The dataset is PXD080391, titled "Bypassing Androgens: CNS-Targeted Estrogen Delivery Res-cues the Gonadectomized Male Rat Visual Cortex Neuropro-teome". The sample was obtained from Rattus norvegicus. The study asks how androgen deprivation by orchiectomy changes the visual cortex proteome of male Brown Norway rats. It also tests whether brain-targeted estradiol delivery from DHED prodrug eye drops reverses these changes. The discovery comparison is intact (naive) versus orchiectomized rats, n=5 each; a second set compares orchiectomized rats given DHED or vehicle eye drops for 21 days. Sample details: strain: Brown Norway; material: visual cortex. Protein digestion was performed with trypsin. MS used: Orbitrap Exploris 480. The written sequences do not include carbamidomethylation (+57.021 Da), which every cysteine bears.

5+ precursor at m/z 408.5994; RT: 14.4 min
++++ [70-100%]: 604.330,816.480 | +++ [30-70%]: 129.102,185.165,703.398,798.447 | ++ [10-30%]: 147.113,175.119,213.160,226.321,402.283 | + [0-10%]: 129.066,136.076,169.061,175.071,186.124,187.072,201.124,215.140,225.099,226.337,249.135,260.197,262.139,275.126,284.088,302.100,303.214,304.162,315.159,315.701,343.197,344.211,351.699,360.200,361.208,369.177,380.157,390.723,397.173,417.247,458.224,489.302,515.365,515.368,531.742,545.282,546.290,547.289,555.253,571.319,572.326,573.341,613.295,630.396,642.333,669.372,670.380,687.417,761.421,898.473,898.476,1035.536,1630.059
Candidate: KHHEDEIDHHSKEIER (fairly confident)
Formula: C85H131N29O30; Mass error: -0.5 ppm; From protein: ATPase inhibitor, mitochondrial (Atp5if1, Q03344); Protein positions: 72-87; Precursor neutral mass: 2037.961 Da; Residues whose order the peaks leave open: K1-D8, S11-K12
Explained peaks: [(175.119, "y1"), (249.135, "b2-NH3"), (304.162, "y2"), (380.157, "b6-NH3++"), (417.247, "y3"), (546.290, "y4"), (761.421, "y6"), (898.473, "y7"), (1035.536, "y8")]
Looks chimeric with: EGDIVKR/2 at m/z 408.73, with b2 187.072, b3 302.100, y2 303.214, y3 402.283, y4 515.368, y5 630.396, y6 687.417